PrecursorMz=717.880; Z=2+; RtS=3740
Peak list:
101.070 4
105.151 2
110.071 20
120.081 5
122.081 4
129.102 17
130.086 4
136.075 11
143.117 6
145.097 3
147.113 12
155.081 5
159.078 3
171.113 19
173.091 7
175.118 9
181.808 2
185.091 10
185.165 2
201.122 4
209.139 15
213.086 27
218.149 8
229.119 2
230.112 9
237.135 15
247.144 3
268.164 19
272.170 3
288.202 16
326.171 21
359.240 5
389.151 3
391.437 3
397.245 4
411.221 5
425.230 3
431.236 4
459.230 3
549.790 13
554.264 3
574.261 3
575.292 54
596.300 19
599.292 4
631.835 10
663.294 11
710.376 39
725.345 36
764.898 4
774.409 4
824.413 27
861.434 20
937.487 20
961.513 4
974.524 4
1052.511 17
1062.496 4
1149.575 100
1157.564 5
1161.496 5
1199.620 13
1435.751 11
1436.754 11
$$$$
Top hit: ATIPDLVEGQTYK
Chance of being right: 99%
Lower-ranked matches: none in contention
Chemical formula: C64H103N15O22 | Theoretical neutral mass: 1433.7402 Da | Backbone bonds with an ion: 9 of 12 | From protein: Bent, isoform F (bt, D1YSG0) | Protein positions: 4937-4949 | Precursor neutral mass: 1433.745 Da | Residues the ladder does not order: A1-T2, G9-Q10, T11-Y12
What each peak is:
immonium Q 101.070
y1-H2O 129.102
y1-NH3 130.086
immonium Y 136.075
a2 145.097
y1 147.113
b2-H2O 155.081
b2 173.091
PD-CO internal 185.091
DL-CO internal 201.122
PD internal 213.086
DL internal 229.119
QT internal 230.112
b3-H2O 268.164
IPD internal 326.171
y3 411.221
y10++ 575.292
y5 596.300
y11++ 631.835
y6 725.345
y7 824.413
y8 937.487
y9 1052.511
y10 1149.575

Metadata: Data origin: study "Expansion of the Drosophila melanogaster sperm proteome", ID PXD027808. Material from Drosophila melanogaster was analysed. Proteomic analysis of sperm isolated from seminal vesicles of Drosophila melanogaster males to expand the sperm proteome. Sperm came from 7-day-old virgin and mated males, about 300 males pooled per replicate, with two biological replicates per condition planned. Experimental condition: strain: w1118; material: sperm from seminal vesicles; time: 7 days old; medium: cornmeal medium. The peptides result from digestion with trypsin. Note that the instrument was Q Exactive.